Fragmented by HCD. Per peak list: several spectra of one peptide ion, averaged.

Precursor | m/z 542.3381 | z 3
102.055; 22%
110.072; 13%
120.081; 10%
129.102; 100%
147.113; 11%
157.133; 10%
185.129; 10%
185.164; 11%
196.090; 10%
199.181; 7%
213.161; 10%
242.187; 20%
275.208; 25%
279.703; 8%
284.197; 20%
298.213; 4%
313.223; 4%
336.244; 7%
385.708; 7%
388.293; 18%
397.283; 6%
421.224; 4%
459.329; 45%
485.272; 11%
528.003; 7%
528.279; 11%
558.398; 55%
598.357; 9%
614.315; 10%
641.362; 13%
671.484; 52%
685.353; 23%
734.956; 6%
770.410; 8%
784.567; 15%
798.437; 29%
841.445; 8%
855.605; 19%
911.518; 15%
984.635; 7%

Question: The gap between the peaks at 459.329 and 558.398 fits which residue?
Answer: The step is 99.069; valine (V) has residue mass 99.068 and matches it.

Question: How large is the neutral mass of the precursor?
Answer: The m/z less the proton mass (1.00728), all multiplied by 3, is 1623.992 Da.

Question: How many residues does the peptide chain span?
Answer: Length: 14 residues.

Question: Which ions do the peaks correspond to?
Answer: y1 +K at 147.113, y2 +K at 275.208, y3 +L at 388.293, y4 +A at 459.329, y5 +V at 558.398, y5 2+ at 279.703, y6 +L at 671.484, y6 2+ at 336.244, y7 +L at 784.567, y8 +A at 855.605, y9 +E at 984.635, y13 2+ at 734.956, b4 at 528.279, b5 +L at 641.362, b6 +E at 770.410, b6 2+ at 385.708, b7 +A at 841.445, b7 2+ at 421.224, a1 at 129.102, internal-AL-CO at 157.133, internal-AL at 185.129, internal-LV-CO at 185.164, internal-LV at 213.161, internal-LK at 242.187, internal-LVA at 284.197, internal-ALL at 298.213, internal-ALK at 313.223, internal-ALLV at 397.283, internal-KENL at 485.272, imm. E at 102.055

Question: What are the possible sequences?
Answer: [Carbamyl]-LKENLEALLVALKK
Assignment confidence: 99%

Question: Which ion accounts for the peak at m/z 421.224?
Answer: Identity of m/z 421.224: b7 2+ - the first 7 residues (LKENLEA), charge 2+.

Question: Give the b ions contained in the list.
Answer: b4, b5, b6 and b7.

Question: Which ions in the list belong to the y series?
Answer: y1, y2, y3, y4, y5, y6, y7, y8, y9 and y13.